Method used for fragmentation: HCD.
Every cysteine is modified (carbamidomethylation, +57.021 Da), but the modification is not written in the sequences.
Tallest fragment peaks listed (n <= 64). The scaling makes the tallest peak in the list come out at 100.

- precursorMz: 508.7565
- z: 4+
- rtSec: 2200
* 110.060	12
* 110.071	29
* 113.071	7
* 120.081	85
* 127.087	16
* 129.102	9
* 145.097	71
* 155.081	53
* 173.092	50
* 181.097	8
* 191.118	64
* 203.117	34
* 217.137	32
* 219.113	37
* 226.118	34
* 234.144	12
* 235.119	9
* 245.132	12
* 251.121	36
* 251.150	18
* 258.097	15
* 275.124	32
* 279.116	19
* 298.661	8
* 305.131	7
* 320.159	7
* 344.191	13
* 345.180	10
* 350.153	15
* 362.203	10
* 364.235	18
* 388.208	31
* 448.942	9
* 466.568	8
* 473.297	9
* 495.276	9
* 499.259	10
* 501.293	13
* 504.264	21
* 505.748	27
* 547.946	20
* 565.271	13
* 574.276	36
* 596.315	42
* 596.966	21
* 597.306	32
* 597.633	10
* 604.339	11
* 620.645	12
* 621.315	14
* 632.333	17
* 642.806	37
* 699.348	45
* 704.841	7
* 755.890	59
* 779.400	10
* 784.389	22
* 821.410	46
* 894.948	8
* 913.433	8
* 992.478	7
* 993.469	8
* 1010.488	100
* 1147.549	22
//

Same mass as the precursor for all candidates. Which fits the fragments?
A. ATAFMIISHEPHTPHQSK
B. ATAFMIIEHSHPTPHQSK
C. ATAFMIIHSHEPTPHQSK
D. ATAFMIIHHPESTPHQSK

D
The b and y ion matches total 16 for A, 16 for B, 18 for C and 22 for D.

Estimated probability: 0.99
Assignments:
H immonium: 110.071
F immonium: 120.081
y1-H2O+: 129.102
a2+: 145.097
b2-H2O+: 155.081
b2+: 173.092
int(AF-CO): 191.118
int(MI-CO): 217.137
int(AF): 219.113
b3-H2O+: 226.118
y2+: 234.144
int(HP): 235.119
int(MI): 245.132
int(FM-CO): 251.121
int(IH): 251.150
int(HH): 275.124
int(FM): 279.116
y5++: 298.661
int(TAF): 320.159
y3-H2O+: 344.191
y3-NH3+: 345.180
int(AFM): 350.153
y3+: 362.203
int(IIH): 364.235
int(IHH): 388.208
y12+++: 466.568
int(MIIH): 495.276
y4+: 499.259
int(IIHH): 501.293
y13+++: 504.264
y9++: 505.748
y14+++: 547.946
y10-H2O++: 565.271
y10++: 574.276
y5+: 596.315
y15+++: 596.966
y16+++: 620.645
y11++: 642.806
y12++: 699.348
y13++: 755.890
y7+: 784.389
y14++: 821.410
y15++: 894.948
y8+: 913.433
y9-H2O+: 992.478
y9-NH3+: 993.469
y9+: 1010.488
y10+: 1147.549